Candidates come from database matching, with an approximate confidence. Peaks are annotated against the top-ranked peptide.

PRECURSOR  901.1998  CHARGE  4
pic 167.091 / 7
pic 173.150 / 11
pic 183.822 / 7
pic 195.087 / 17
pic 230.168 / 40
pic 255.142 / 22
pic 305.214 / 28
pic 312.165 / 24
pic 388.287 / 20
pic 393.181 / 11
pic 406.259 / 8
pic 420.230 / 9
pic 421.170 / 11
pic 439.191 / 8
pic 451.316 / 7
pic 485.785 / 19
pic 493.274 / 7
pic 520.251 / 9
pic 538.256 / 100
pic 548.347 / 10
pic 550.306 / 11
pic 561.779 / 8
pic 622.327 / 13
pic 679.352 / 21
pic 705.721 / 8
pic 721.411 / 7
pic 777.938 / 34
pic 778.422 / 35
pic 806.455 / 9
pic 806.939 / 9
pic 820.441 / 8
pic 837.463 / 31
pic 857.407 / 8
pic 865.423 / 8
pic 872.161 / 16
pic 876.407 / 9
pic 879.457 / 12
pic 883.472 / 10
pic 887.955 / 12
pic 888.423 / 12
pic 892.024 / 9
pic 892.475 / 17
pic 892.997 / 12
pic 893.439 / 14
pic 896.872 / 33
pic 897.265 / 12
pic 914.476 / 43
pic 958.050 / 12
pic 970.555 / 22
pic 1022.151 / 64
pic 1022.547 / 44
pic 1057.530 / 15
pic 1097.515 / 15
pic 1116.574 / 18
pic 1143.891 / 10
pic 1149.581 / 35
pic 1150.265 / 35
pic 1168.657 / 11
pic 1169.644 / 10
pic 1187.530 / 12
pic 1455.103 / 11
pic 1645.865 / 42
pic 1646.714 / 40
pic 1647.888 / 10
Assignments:
- 255.142: y2
- 312.165: y3
- 538.256: y5
- 970.555: y6
- 485.785: y6^2
- 550.306: y7^2
- 406.259: b1
- 622.327: b3
- 679.352: b4
- 778.422: b5
- 879.457: b6
- 777.938: b9^2
- 806.455: b10^2
- 914.476: b12^2
- 1057.530: b15^2
- 1116.574: b23^3
- 520.251: y5-18
- 305.214: intact tag
Sequences that fit:
- [TMTpro]-TSEGVTNEK[TMTpro]GTDSQAMEEEK[TMTpro]PEGHV: very high
Precursor error: -9.3 ppm | Explained intensity: 37% | Cleavages seen: 14 of 24 | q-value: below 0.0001 | From protein: Peptidyl-prolyl cis-trans isomerase FKBP5 (FKBP5, Q13451) | Protein positions: 433-457 | Observed mass: 3600.770 Da | Order taken from the database: S2-E3, N7-K9, T11-D12, S13-A15, M16-E18, P21-E22, H24-V25

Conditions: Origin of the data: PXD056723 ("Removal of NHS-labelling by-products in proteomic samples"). Species listed for the study: Homo sapiens and Bos taurus. Tryptic digests labelled with TMTpro, quenched/treated with Tris, hydroxylamine or methylamine (or methanol, ammonium hydroxide for protein mix, 3 h); channels pooled and phosphopeptides enriched with magnetic Zr IMAC beads; LC-MS/MS on Orbitrap Ascend. Recorded for this sample: strain: Expi293; material: cell line tryptic peptides; treatment: Tris quench. Protease used: trypsin. These are HCD spectra acquired on Orbitrap Ascend.